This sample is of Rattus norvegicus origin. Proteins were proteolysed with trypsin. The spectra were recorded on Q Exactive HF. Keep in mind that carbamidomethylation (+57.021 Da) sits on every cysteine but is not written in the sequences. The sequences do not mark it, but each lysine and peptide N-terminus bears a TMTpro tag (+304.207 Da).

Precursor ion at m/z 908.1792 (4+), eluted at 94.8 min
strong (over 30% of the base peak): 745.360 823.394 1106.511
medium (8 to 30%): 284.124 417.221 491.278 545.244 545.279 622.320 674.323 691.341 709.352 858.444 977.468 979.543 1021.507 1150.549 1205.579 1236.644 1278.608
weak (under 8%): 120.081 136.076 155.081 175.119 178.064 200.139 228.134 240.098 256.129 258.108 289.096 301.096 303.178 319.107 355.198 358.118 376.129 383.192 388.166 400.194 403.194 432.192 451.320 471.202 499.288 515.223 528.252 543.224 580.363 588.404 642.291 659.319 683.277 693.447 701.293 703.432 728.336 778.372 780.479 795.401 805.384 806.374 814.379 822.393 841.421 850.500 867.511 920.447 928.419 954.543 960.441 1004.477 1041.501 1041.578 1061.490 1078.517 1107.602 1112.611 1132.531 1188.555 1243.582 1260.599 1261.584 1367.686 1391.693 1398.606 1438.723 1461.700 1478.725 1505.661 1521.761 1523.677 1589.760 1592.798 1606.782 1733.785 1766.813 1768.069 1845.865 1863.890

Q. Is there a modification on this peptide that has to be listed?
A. Nope.

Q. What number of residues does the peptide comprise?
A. The peptide has 29 residues.

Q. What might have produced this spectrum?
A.
1) GEMSNPGEVCSALNLCQSLQEYLAEQNQR (99%)

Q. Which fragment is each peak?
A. 823.39 is b_5+, 745.36 is y_6+, 1106.51 is b_8+, 284.12 is internal-PGE, 858.44 is y_7+, 674.32 is y_5+, 1021.51 is y_8+, 1150.55 is y_9+, 1205.58 is b_9+, 1278.61 is y_10+, 709.35 is b_4+, 545.28 is y_4+, 977.47 is b_7+, 622.32 is b_3+, 491.28 is b_2+, 691.34 is b_4-H2O+, 417.22 is y_3+, 136.08 is Imm-Y, 155.08 is internal-PG, 1478.73 is y_12+, 795.40 is a_5+, 1863.89 is b_15+, 258.11 is internal-QE, 960.44 is b_7-NH3+, 805.38 is b_5-H2O+, 383.19 is internal-PGEV, 175.12 is y_1+, 1391.69 is y_11+, 1261.58 is y_10-NH3+, 289.10 is internal-CQ, 319.11 is internal-CSA, 806.37 is b_5-NH3+, 1505.66 is b_12-H2O+, 920.45 is b_6+, 1188.56 is b_9-NH3+, 228.13 is internal-LN, 1766.81 is y_14+, 301.10 is internal-CSA-H2O, 1606.78 is y_13+, 303.18 is y_2+, 728.34 is y_6-NH3+, 1132.53 is y_9-H2O+, 1260.60 is y_10-H2O+, 1078.52 is a_8+, 358.12 is internal-CQS-H2O, 1845.87 is b_15-H2O+, 543.22 is internal-PGEVC, 376.13 is internal-CQS, 240.10 is internal-QE-H2O, 400.19 is y_3-NH3+, 432.19 is internal-CSAL, 841.42 is y_7-NH3+, 1523.68 is b_12+, 388.17 is internal-NLC, 528.25 is y_4-NH3+, 1461.70 is y_12-NH3+, 1589.76 is y_13-NH3+, 1004.48 is y_8-NH3+, 200.14 is internal-LN-CO, 1733.79 is b_14-NH3+

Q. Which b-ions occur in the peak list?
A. b2, b3, b4, b5, b6, b7, b8, b9, b12 and b15.